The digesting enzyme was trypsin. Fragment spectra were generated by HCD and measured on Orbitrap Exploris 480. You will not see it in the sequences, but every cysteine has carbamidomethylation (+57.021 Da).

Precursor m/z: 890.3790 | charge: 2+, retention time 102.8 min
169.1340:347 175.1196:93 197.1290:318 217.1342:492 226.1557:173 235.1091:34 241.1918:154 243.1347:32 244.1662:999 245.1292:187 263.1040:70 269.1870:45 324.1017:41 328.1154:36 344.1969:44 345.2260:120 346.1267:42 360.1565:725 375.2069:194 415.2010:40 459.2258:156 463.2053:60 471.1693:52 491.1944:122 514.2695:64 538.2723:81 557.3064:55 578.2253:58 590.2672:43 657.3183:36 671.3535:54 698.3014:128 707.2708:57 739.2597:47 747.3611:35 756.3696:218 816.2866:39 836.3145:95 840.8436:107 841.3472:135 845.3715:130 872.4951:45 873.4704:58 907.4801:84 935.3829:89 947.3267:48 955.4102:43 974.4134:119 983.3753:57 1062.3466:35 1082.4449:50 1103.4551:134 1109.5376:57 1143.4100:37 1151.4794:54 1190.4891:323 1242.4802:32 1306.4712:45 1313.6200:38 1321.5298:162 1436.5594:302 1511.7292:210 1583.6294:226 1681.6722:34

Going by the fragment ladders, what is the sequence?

A neutral mass of 1778.743 Da follows from the precursor at m/z 890.3790 with charge 2+.

Reading the y ions from the C-terminus, with water plus a proton (19.018) as the start:
y2 244.1662: +225.1484 = maybe K + P; order not shown
y3 375.2069: +131.0407 = M
y4 538.2723: +163.0654 = Y
y5 698.3014: +160.0291 = C(+57.02)
y6 845.3715: +147.0701 = F
y7 974.4134: +129.0419 = E
y8 1103.4551: +129.0417 = E
y9 1190.4891: +87.0340 = S
y10 1321.5298: +131.0407 = M
y11 1436.5594: +115.0296 = D
y12 1583.6294: +147.0700 = F
From the last y ion to the whole peptide (MH+): 196.12 = maybe P + V; order not shown

In the b series, reading runs from the N-terminus and begins at a proton (1.007):
b2 197.1290: +196.1217 = maybe P + V; order not shown
b3 344.1969: +147.0679 = F
b4 459.2258: +115.0289 = D
b5 590.2672: +131.0414 = M
b? 935.3829: +345.1157 = a stretch that the mass alone does not identify
b? 1082.4449: +147.0620 = F
b? 1242.4802: +160.0353 = C(+57.02)

Putting the steps together: [196.1217]FDMSEEFCYM[225.1484]. This is not a full sequence.

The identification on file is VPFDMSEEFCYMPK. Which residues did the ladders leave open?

196.1217 Da is VP, whose residues add up to 196.121.
225.1484 Da is PK, whose residues add up to 225.148.
Its calculated mass is 1778.735 Da, and the precursor gives 1778.743.

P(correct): 99%
Peak annotations: 244.17 y2 | 360.16 internal PFD | 217.13 internal PF-CO | 169.13 a2 | 1190.49 y9 | 197.13 b2 | 1436.56 y11 | 1583.63 y12 | 375.21 y3 | 245.13 internal PF | 226.16 y2-H2O | 1321.53 y10 | 459.23 b4 | 841.35 y13^2 isotope | 1103.46 y8 | 845.37 y6 | 698.30 y5 | 491.19 internal PFDM | 974.41 y7 | 840.84 y13^2 | 935.38 b8 | 538.27 y4 | 263.10 internal FD | 578.23 internal PFDMS | 707.27 internal PFDMSE | 471.17 internal FCY | 1082.44 b9 | 344.20 b3 | 590.27 b5 | 346.13 internal SEE | 324.10 internal CY | 328.12 internal SEE-H2O | 235.11 internal FD-CO | 1242.48 b10